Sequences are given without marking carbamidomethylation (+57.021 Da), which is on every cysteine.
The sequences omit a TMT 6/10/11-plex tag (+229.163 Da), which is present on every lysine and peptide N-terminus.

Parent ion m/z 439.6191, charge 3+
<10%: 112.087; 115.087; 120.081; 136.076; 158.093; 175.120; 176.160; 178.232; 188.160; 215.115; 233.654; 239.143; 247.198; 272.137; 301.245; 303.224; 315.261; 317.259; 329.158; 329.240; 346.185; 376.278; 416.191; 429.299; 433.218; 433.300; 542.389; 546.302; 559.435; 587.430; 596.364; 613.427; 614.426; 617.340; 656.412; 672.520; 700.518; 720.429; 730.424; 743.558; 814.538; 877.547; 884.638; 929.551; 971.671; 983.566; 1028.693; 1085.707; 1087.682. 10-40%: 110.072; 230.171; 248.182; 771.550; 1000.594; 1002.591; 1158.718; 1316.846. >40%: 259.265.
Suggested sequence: KLAISGGGR
Reliability: confident, 99%
Bonds covered: 8 of 8
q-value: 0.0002
Protein match: Uncharacterized protein YtfP (ytfP, Q795R8)
Location: 41-49
Protein's organism: Bacillus subtilis
Neutral mass: 1315.835 Da
Residues the ladder does not order: none
What each peak is: 112.087 Imm-R-NH3; 158.093 y1-NH3; 175.120 y1; 215.115 y2-NH3; 230.171 whole tag; 272.137 y3-NH3; 329.158 y4-NH3; 346.185 y4; 416.191 y5-NH3; 433.218 y5; 546.302 y6; 559.435 a1; 587.430 b1; 617.340 y7; 672.520 a2; 700.518 b2; 730.424 y8; 743.558 a3; 771.550 b3; 884.638 b4; 971.671 b5; 1028.693 b6; 1085.707 b7; 1316.846 prec

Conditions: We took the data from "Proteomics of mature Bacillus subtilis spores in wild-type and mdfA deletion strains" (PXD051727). The specimen is from Bacillus subtilis PY79. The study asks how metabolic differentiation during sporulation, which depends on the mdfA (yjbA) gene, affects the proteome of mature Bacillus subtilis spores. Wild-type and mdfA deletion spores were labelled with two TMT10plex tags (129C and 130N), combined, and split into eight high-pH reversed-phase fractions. Sample details: strain: PY79; material: mature spores; extract: high pH reversed-phase peptide fraction; fraction: 8. The proteins had been digested by trypsin. Acquired on Orbitrap Fusion.